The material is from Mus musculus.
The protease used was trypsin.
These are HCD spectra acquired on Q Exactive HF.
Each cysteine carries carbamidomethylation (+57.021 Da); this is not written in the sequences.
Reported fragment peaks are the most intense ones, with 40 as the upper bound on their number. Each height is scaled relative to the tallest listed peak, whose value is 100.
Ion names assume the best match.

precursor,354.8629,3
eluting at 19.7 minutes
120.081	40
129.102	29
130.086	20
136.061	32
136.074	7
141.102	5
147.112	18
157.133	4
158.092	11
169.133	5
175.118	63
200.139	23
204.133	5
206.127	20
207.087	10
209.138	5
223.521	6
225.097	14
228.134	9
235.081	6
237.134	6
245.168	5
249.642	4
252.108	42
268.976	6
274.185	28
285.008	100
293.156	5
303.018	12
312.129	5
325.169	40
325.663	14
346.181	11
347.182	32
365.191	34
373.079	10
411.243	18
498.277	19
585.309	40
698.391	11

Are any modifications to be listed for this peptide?
Nope.

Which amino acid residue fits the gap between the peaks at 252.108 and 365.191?
That is a gap of 113.083, so it matches leucine or isoleucine (L/I) (residue mass 113.084).

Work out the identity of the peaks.
175.118 -> y_1 +R, 274.185 -> y_2 +V, 411.243 -> y_3 +H, 206.127 -> y_3++, 498.277 -> y_4 +S, 249.642 -> y_4++, 585.309 -> y_5 +S, 293.156 -> y_5++, 698.391 -> y_6 +L, 252.108 -> b_2 +HN, 365.191 -> b_3 +L, 158.092 -> y_1-NH3, 235.081 -> b_2-NH3, 347.182 -> b_3-H2O, 200.139 -> NL-CO internal, 207.087 -> SH-H2O internal, 209.138 -> HV-CO internal, 225.097 -> SH internal, 228.134 -> NL internal, 237.134 -> HV internal, 312.129 -> SSH internal

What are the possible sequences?
HNLLSSHVR [99%]

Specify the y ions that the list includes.
y1, y2, y3, y4, y5 and y6.